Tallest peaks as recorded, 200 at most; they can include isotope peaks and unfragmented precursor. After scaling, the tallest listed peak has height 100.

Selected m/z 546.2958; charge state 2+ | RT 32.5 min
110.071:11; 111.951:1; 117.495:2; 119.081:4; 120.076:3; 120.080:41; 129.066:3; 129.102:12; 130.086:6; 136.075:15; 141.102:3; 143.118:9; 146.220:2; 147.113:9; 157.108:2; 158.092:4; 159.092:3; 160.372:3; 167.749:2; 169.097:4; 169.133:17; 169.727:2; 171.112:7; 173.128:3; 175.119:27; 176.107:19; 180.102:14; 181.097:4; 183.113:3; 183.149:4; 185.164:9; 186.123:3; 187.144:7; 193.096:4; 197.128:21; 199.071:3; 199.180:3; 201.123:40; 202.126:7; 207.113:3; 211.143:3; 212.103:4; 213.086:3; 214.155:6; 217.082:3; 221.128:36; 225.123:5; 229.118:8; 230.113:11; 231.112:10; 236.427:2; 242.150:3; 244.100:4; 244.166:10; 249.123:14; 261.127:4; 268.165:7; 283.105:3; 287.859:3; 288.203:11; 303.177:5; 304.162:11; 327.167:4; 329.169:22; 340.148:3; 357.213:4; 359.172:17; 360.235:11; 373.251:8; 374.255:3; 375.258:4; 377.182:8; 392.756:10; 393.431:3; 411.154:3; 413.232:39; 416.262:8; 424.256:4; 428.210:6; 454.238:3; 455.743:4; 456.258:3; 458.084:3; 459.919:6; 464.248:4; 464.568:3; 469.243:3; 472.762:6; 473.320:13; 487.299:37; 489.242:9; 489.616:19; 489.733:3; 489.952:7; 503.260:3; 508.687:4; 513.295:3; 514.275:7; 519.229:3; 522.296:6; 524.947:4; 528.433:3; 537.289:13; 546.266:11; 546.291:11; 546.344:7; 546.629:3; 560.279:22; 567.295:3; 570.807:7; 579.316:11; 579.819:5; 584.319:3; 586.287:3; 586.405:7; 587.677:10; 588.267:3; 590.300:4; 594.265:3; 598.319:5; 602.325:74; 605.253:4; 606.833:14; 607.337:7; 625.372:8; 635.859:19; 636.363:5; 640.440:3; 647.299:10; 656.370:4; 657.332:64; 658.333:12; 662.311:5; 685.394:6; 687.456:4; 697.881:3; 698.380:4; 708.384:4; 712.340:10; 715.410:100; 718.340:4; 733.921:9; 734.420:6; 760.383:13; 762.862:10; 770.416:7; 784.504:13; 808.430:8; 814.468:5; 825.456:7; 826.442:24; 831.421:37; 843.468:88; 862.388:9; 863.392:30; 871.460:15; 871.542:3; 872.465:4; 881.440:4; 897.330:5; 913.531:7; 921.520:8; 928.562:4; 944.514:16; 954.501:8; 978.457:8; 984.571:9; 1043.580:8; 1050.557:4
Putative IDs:
#1 FTQLDAQLR | 0.99
Modifications: none | Molecular formula: C48H78N14O15 | Theoretical neutral mass: 1090.5771 Da | Error: -0.1 ppm | Bonds covered: 8 of 8 | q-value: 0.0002 | Source protein: RNA polymerase II elongation factor ELL (ELL, P55199) | Location: 550-558 | Protein's organism: Homo sapiens | Neutral mass: 1090.577 Da
Assignments: {"175.119": "y1", "288.203": "y2", "416.262": "y3", "487.299": "y4", "602.325": "y5", "715.410": "y6", "843.468": "y7", "944.514": "y8", "472.762": "y8(2+)", "249.123": "b2", "377.182": "b3", "157.108": "y1-H2O", "158.092": "y1-NH3", "584.319": "y5-H2O", "698.380": "y6-NH3", "825.456": "y7-H2O", "826.442": "y7-NH3", "413.232": "y7-H2O(2+)", "464.248": "y8-NH3(2+)", "231.112": "b2-H2O", "359.172": "b3-H2O", "588.267": "b5-NH3", "221.128": "a2", "537.289": "precursor-H2O(2+)", "201.123": "internal LD-CO", "212.103": "internal TQ-H2O", "214.155": "internal QL-CO", "229.118": "internal LD", "230.113": "internal TQ", "242.150": "internal QL", "120.080": "imm. F", "202.126": "internal LD-CO isotope"}

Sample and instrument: Species: Homo sapiens. Sample conditions: strain: JVM2; material: nuclear protein extract; genotype: BioID2-SOX11 fusion; treatment: doxycycline 0.1 ug/mL and biotin 50 uM; time: 24 h; extract: streptavidin pull-down of biotinylated proteins. Proteolytic enzyme: trypsin. Which instrument and fragmentation? Orbitrap Fusion Lumos and HCD.